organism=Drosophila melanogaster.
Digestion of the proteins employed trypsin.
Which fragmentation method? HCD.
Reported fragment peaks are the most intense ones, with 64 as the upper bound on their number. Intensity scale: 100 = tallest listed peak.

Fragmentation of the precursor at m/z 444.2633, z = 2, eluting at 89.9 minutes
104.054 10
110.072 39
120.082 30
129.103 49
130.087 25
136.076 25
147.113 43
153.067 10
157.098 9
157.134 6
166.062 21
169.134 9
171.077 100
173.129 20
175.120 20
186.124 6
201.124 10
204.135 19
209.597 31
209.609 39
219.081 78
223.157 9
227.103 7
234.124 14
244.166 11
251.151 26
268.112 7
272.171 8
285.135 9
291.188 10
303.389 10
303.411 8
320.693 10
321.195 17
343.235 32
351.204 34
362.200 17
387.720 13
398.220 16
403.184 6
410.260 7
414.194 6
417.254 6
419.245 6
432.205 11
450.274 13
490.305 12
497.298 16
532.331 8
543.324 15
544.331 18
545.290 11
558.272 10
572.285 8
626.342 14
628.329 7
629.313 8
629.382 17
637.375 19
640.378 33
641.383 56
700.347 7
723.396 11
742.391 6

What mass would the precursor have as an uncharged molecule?
The calculation (m/z − 1.00728) × 2 returns 886.512 Da.

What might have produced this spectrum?
IHFFPVK
Conf.: 99%

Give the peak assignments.
- 110.072: Imm-H
- 120.082: Imm-F
- 129.103: y1-H2O+
- 130.087: y1-NH3+
- 147.113: y1+
- 223.157: a2+
- 251.151: b2+
- 343.235: y3+
- 362.200: b6-H2O++
- 387.720: y6++
- 398.220: b3+
- 432.205: internal HFF
- 490.305: y4+
- 545.290: b4+
- 637.375: y5+
- 723.396: b6-H2O+